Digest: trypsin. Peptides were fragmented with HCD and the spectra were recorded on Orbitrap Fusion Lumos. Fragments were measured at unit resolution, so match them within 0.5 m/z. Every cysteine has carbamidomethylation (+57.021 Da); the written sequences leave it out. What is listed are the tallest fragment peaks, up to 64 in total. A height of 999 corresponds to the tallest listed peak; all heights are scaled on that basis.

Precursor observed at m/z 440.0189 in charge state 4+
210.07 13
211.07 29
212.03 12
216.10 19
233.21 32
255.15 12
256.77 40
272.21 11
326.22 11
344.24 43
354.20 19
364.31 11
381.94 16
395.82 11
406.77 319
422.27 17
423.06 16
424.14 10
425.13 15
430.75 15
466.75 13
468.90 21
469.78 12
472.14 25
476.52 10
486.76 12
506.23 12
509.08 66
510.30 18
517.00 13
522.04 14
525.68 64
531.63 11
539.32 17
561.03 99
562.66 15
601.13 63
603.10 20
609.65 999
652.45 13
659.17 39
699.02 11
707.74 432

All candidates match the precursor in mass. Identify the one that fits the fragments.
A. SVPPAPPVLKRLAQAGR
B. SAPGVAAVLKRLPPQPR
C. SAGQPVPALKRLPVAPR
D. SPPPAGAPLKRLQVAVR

The answer is C. Counting the matched b and y ions gives 4 for A, 5 for B, 14 for C and 1 for D.

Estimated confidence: 99%
Fragment assignments:
344.24: b4
406.77: y11(3+)
468.90: y8(2+)
525.68: y9(2+)
561.03: y10(2+)
609.65: y11(2+)
659.17: y12(2+)
707.74: y13(2+)